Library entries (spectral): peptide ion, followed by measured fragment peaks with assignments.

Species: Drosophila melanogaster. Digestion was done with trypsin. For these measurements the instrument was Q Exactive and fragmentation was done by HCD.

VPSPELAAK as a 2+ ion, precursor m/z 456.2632
(101.071,12.51)
(110.060,25.39)
(110.071,19.43)
(120.081,33.30)
(129.102,96.14) "y1-H2O"
(130.086,38.87) "y1-NH3"
(136.076,35.72)
(147.113,53.71) "y1"
(157.097,51.07)
(157.133,34.57)
(159.076,38.26)
(167.045,19.97)
(169.097,12.45)
(169.133,21.61) "a2"
(171.112,19.69)
(173.128,32.52)
(175.119,39.21)
(183.112,14.73)
(185.092,53.86)
(185.128,15.92)
(197.128,19.49) "b2"
(201.123,35.42) "y2-NH3"
(218.150,30.30) "y2"
(227.102,15.84)
(274.119,26.49)
(292.129,17.97)
(314.686,30.20) "y6(2+)"
(340.185,16.49) "int. PEL"
(402.271,14.88) "y4"
(406.729,40.60) "y8(2+)"
(513.313,17.64)
(542.330,18.27)
(569.309,15.04)
(603.337,23.45)
(628.365,100.00) "y6"
(632.374,13.43)
(646.379,13.12)
(711.432,15.82)
(715.397,55.42) "y7"
(812.450,22.95) "y8"
Confidence: 0.99

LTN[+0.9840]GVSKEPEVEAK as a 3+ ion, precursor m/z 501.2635
(102.055,24.19) "immonium E"
(110.071,18.53)
(120.081,13.93)
(129.102,100.00) "y1-H2O"
(130.086,24.26) "y1-NH3"
(136.076,28.71)
(142.122,34.77)
(145.097,12.77)
(147.113,45.21) "y1"
(152.107,14.48)
(155.081,17.24)
(169.133,16.63)
(171.149,12.43)
(173.092,30.18) "int. EA-CO"
(173.128,19.59)
(175.119,23.97)
(187.144,60.64) "a2"
(201.086,13.10) "int. EA"
(201.124,16.61) "y2-NH3"
(215.139,30.54) "b2"
(216.098,15.06)
(216.134,34.18) "int. SK"
(218.150,50.00) "y2"
(227.102,18.47) "int. EP"
(244.129,15.08) "int. GVS"
(274.103,16.63) "int. TN[+0.9840]G"
(327.166,14.77) "int. SKE-H2O"
(329.182,16.13) "y3-H2O"
(345.177,19.98) "int. SKE"
(345.890,36.50)
(446.264,14.38) "y4"
(455.213,12.95) "int. EPEV"
(586.810,15.71) "y11(2+)"
(644.324,26.56) "y12(2+)"
(672.354,58.06) "y6"
(694.849,24.17) "y13(2+)"
(783.383,14.79) "y7-H2O"
(801.396,26.68) "y7"
(802.415,13.71)
(1016.523,24.83) "y9"
Confidence: 0.99